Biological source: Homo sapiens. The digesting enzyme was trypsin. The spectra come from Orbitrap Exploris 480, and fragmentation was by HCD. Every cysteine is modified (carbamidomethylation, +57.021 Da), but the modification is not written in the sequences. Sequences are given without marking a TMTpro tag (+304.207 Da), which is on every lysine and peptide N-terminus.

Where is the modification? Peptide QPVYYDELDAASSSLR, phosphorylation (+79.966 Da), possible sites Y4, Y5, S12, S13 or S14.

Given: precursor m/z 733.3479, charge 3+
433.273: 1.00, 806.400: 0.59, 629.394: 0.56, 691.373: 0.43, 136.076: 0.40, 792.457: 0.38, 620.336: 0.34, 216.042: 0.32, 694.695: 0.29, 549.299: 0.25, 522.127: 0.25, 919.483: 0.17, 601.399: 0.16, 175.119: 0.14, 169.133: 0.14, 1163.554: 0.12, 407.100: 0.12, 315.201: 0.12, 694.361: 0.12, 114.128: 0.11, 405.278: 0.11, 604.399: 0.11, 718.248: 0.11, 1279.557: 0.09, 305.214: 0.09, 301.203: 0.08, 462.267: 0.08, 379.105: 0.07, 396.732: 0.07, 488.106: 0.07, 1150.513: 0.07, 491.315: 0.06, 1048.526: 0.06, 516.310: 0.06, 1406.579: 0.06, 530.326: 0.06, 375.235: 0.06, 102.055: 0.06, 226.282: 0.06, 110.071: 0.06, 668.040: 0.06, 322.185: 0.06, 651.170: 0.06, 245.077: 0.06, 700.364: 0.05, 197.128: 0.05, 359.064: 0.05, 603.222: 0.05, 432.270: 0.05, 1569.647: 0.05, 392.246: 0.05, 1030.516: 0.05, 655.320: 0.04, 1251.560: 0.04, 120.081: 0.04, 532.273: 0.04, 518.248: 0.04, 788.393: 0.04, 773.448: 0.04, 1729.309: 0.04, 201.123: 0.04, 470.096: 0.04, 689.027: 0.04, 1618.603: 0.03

Position of the modification: Y5. Written out: QPVYY[+79.9663]DELDAASSSLR. The signal assigned to b4 at 792.457 and y12 at 1406.579 is compatible with Y5 and not with Y4. y6 at 620.336, y7 at 691.373 and y8 at 806.400: consistent with Y5, not with S12. The signal assigned to y6 at 620.336, y7 at 691.373 and y8 at 806.400 is compatible with Y5 and not with S13.

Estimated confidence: secure, 99%
Annotation: {"imm(E)": 102.055, "imm(Y)": 136.076, "internal PV-CO": 169.133, "y1": 175.119, "internal PV": 197.128, "internal SL": 201.123, "imm(Y(ph))": 216.042, "internal DE": 245.077, "tag ion": 305.214, "internal Y[+79.9663]D": 359.064, "y3": 375.235, "internal YY[+79.9663]-CO": 379.105, "a1": 405.278, "internal YY[+79.9663]": 407.100, "b1": 433.273, "y4": 462.267, "internal Y[+79.9663]DE-H2O": 470.096, "internal Y[+79.9663]DE": 488.106, "internal YY[+79.9663]D": 522.127, "b2": 530.326, "y5-NH3": 532.273, "y5": 549.299, "a3": 601.399, "internal PVYY[+79.9663]": 603.222, "y6": 620.336, "b3": 629.394, "internal YY[+79.9663]DE": 651.170, "y7": 691.373, "internal PVYY[+79.9663]D": 718.248, "y8-H2O": 788.393, "b4": 792.457, "y8": 806.400, "y9": 919.483, "y10-H2O": 1030.516, "y10": 1048.526, "b6": 1150.513, "y11": 1163.554, "a7": 1251.560, "b7": 1279.557, "y12": 1406.579, "y13": 1569.647}